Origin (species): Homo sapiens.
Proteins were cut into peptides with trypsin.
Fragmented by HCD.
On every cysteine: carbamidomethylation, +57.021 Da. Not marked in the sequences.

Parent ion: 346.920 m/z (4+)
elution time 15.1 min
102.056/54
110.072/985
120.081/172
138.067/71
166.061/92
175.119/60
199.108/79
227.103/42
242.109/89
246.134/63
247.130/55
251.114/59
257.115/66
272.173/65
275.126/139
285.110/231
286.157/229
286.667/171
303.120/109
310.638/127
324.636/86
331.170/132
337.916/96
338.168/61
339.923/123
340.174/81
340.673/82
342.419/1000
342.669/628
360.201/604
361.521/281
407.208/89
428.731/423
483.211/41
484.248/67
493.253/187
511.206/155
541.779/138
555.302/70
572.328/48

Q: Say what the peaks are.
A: 175.119 y1, 272.173 y2, 572.328 y5, 286.667 y5 2+, 360.201 y6 2+, 428.731 y7 2+, 286.157 y7 3+, 493.253 y8 2+, 247.130 y8 4+, 541.779 y9 2+, 361.521 y9 3+, 407.208 y10 3+, 166.061 b1, 303.120 b2, 555.302 y5-NH3, 484.248 y8-H2O 2+, 285.110 b2-H2O, 511.206 b4-H2O, 324.636 b5-H2O 2+, 138.067 a1, 275.126 a2, 342.419 prec-H2O 4+, 199.108 internal-PE-CO, 227.103 internal-PE, 102.056 immonium E, 110.072 immonium H, 120.081 immonium F, 342.669 prec-H2O 4+ iso1

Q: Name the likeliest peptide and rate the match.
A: [Formyl]-HHPEHFSGRPR, probability 90%